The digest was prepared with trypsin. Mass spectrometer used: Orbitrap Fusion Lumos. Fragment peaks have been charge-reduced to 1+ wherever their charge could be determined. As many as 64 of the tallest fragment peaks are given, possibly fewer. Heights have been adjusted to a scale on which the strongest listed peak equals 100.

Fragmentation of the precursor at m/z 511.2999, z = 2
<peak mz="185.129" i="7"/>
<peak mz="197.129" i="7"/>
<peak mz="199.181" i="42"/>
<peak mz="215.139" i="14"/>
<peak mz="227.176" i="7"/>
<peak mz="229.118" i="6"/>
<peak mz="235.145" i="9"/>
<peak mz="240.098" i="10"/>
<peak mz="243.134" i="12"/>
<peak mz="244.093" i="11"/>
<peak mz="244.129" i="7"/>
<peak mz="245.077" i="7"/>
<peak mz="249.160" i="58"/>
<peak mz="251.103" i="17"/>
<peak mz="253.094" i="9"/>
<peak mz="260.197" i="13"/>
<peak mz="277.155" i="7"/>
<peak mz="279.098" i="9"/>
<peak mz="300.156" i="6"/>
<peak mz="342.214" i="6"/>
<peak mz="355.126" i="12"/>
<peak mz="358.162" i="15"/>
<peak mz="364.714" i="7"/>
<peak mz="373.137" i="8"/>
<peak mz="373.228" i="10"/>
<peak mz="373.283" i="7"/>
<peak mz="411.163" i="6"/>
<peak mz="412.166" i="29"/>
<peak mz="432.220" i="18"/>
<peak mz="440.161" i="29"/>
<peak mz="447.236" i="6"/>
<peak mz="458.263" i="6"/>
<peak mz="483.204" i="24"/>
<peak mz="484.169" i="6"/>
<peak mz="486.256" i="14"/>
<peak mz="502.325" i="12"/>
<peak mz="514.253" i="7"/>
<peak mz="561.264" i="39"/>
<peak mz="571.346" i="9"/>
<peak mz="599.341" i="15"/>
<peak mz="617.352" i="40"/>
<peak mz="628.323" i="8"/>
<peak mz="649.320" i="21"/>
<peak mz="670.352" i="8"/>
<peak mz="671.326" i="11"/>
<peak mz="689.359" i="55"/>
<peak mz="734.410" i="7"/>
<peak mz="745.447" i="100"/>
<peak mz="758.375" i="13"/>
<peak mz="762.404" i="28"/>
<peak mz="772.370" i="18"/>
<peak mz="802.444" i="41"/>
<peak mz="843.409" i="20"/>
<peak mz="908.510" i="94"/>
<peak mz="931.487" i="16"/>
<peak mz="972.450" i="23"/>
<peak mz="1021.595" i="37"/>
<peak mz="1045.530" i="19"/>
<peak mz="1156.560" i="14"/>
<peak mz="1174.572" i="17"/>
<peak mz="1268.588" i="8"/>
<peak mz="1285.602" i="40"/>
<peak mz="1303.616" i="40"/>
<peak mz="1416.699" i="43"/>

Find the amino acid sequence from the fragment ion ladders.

The precursor at m/z 511.2999 with charge 2+ has a neutral mass of 1020.585 Da.

From a start of water plus a proton (19.018), the y ions read from the C-terminal end:
y2 260.197: +241.179 = a gap that could be K + L/I
y3 373.283: +113.086 = L/I
y4 502.325: +129.042 = E
y5 617.352: +115.027 = D
y6 745.447: +128.095 = K
y7 908.510: +163.063 = Y
Taking the last y ion from MH+ leaves 113.08 = L/I

Reading the b ions from the N-terminus, with a proton (1.007) as the start:
b2 277.155: +276.148 = a gap that could be L/I + Y
b ion 649.320: +372.165 = maybe W + W
b ion 762.404: +113.084 = L/I
Subtracting water and the last b ion from MH+: 241.18 = a gap that could be K + L/I

These singly charged ions give only part of the sequence: LYKDEL[241.179 Da]. Leu and Ile weigh the same, so both are written L.

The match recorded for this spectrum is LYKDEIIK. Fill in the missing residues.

241.179 Da is IK, whose residues add up to 241.179.
Whole peptide: calculated 1020.586 Da, measured 1020.585.

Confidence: confident
Annotated peaks:
y2 +IK: 260.197
y3 +I: 373.283
y4 +E: 502.325
y5 +D: 617.352
y6 +K: 745.447
y6 2+: 373.228
y7 +Y: 908.510
b2 +LY: 277.155
b5 +KDE: 649.320
b6 +I: 762.404
y5-H2O: 599.341
y6-NH3 2+: 364.714
a2: 249.160
a6: 734.410
parent: 1021.595
int. DEI: 358.162
int. KDEI: 486.256